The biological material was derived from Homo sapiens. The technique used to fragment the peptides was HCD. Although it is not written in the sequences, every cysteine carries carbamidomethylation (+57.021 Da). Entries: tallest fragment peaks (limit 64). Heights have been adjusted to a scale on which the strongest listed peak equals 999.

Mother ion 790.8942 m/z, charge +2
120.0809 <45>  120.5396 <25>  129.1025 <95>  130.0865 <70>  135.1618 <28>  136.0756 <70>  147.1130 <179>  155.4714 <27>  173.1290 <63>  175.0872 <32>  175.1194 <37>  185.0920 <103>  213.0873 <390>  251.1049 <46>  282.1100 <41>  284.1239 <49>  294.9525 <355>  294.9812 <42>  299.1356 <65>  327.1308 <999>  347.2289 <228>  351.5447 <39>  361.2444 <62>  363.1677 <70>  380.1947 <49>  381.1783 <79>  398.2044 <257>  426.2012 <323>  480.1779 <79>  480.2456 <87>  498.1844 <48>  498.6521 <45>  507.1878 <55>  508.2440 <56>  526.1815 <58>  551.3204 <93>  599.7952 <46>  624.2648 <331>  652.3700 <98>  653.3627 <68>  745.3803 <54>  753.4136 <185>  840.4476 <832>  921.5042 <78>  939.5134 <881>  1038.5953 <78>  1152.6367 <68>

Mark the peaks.
y1 at 147.1130, y3 at 347.2289, y5 at 551.3204, y6 at 652.3700, y7 at 753.4136, y8 at 840.4476, y9 at 939.5134, y10 at 1038.5953, y11 at 1152.6367, y1-H2O at 129.1025, y1-NH3 at 130.0865, y9-H2O at 921.5042, b5-NH3 at 526.1815, b6-H2O at 624.2648, int SP at 185.0920, int PD at 213.0873, int PDN at 327.1308, int PDNV at 426.2012, Imm-F at 120.0809

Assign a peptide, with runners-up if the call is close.
- ESPDNVVSTTGFSIK: high

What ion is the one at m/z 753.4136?
m/z 753.4136 is assigned as y7, that is, the last 7 residues (TTGFSIK), charge 1+.

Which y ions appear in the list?
y1, y3, y5, y6, y7, y8, y9, y10 and y11.